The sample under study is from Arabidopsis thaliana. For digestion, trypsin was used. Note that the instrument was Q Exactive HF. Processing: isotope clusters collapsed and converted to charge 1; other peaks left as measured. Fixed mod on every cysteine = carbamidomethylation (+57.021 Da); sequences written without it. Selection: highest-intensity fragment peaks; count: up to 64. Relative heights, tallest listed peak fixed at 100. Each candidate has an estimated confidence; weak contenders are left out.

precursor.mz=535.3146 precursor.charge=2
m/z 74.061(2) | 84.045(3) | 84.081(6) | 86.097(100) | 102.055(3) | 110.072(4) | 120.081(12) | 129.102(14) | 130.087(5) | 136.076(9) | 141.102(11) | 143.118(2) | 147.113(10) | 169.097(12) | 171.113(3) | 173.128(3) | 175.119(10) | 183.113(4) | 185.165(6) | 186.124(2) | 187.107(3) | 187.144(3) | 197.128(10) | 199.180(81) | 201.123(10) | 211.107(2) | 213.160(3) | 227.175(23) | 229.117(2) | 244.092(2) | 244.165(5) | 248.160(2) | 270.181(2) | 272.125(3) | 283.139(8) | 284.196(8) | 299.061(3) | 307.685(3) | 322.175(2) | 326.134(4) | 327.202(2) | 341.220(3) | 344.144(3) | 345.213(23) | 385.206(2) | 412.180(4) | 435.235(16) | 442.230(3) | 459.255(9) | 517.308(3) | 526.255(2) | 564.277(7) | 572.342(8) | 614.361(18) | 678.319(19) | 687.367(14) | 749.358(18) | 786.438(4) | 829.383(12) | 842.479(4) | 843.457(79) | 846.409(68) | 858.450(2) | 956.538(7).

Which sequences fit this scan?
IIGVDINPTK, very strong, 99%

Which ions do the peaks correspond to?
- 86.097: immonium L/I
- 199.180: a2
- 843.457: y8
- 227.175: b2
- 345.213: y3
- 129.102: y1-H2O
- 687.367: y6
- 147.113: y1
- 201.123: int DI-CO
- 459.255: y4
- 284.196: b3
- 572.342: y5
- 956.538: y9
- 84.081: immonium K-NH3
- 130.087: y1-NH3
- 786.438: y7
- 171.113: int IG
- 442.230: y4-NH3
- 272.125: int GVD
- 270.181: int IGV
- 229.117: int DI
- 143.118: int IG-CO
- 74.061: immonium T
- 248.160: y2
- 327.202: y3-H2O
- 385.206: y7-NH3 2+